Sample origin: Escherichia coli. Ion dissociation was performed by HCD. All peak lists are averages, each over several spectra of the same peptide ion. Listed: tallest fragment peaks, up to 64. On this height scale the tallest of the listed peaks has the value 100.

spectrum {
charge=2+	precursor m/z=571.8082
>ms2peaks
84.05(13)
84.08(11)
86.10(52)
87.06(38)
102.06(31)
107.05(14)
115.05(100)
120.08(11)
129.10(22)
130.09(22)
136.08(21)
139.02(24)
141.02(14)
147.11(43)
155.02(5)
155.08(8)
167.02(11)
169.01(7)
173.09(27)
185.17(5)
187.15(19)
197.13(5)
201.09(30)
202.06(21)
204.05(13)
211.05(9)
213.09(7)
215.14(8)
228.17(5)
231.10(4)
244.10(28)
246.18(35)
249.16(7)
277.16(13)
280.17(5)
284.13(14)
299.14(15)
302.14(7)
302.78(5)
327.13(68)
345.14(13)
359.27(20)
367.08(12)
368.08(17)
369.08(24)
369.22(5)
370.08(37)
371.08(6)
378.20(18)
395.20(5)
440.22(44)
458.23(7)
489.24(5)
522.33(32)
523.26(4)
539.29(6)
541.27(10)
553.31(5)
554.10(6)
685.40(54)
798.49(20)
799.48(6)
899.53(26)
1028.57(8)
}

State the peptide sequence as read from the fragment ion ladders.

Neutral precursor mass: 1141.602 Da, from m/z 571.8082 at charge 2+.

y ions read from the C-terminal end; the starting point is water plus a proton (19.018):
y1 147.11: +128.09 = K
y2 246.18: +99.07 = V
y3 359.27: +113.09 = L/I
y4 522.33: +163.06 = Y
y5 685.40: +163.07 = Y
y6 798.49: +113.09 = L/I
y7 899.53: +101.04 = T
y8 1028.57: +129.04 = E
Spacing between the final y ion and MH+: 114.04 = a gap consistent with N, or G + G

From a start of one proton (1.007), the b ions read from the N-terminal end:
b? 115.05: +114.04 = a gap consistent with N, or G + G
b? 244.10: +129.05 = E
b? 345.14: +101.04 = T
b? 458.23: +113.09 = L/I

These singly charged ions give only part of the sequence: [gap 114.04]ETLYYLVK. L = Leu or Ile.

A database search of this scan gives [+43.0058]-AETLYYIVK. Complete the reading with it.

The gap of 114.04 is [+43.0058]-A, calculated 114.043.
Calculated mass 1141.602 Da; observed 1141.602 Da.

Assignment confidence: very strong
Fragment annotation: {"84.05": "immonium E-H2O", "84.08": "immonium K-NH3", "86.10": "immonium L/I", "87.06": "a1", "102.06": "immonium E", "115.05": "b1", "129.10": "y1-H2O", "130.09": "y1-NH3", "136.08": "immonium Y", "147.11": "y1", "187.15": "internal-TL-CO", "197.13": "internal-TL-H2O", "213.09": "internal-ET-H2O", "215.14": "internal-TL", "228.17": "y2-H2O", "231.10": "internal-ET", "244.10": "b2", "246.18": "y2", "249.16": "internal-LY-CO", "277.16": "internal-LY", "327.13": "b3-H2O", "345.14": "b3", "359.27": "y3", "378.20": "internal-TLY", "440.22": "b4-H2O", "458.23": "b4", "522.33": "y4", "539.29": "internal-YYIV", "541.27": "internal-TLYY", "553.31": "internal-LYYI", "685.40": "y5", "798.49": "y6", "799.48": "y6 isotope", "899.53": "y7", "1028.57": "y8"}